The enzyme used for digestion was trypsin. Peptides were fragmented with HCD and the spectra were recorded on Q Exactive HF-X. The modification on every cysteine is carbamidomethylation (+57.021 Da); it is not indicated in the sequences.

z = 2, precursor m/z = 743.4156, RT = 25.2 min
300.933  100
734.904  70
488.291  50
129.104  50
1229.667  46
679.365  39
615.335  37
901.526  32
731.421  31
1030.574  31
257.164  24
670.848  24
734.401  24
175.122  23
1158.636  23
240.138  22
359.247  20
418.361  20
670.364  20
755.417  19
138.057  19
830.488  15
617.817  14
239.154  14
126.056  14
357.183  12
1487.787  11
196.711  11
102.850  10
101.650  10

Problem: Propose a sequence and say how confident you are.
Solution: {"KQAQEAVKDEAIR": "confident"}

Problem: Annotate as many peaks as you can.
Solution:
175.122,y1+
359.247,y3+
488.291,y4+
731.421,y6+
830.488,y7+
901.526,y8+
1030.574,y9+
1158.636,y10+
1229.667,y11+
615.335,y11++
679.365,y12++
257.164,b2+
755.417,b7+
670.364,y12-H2O++
670.848,y12-NH3++
239.154,b2-H2O+
240.138,b2-NH3+
734.904,p-NH3++

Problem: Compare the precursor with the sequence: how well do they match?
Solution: Taking 743.4046 as the calculated m/z, the error equals +14.8 ppm.